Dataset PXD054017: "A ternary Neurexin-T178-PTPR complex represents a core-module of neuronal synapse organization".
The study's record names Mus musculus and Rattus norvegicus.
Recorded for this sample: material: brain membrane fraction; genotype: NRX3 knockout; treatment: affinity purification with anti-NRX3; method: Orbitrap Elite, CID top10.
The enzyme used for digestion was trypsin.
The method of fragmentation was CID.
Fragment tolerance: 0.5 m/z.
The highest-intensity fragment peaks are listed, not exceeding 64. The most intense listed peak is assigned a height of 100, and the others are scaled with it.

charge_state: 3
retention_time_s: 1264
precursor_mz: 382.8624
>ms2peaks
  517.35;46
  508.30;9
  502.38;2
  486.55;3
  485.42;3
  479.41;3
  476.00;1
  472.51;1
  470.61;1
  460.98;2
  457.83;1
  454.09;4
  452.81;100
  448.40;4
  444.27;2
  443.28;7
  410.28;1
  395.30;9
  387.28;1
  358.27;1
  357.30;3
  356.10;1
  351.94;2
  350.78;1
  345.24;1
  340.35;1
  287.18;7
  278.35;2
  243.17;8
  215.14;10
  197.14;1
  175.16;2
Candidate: LEDSEERLR
P(correct): 0.99
Other contenders: none found
Modifications: none
Monoisotopic mass: 1145.5677 Da
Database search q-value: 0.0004
Order taken from the database: S4-E5, E6-R9
Ions assigned:
287.18,y4++
395.30,y6++
452.81,y7++
517.35,y8++
243.17,b2
508.30,y8-H2O++
215.14,a2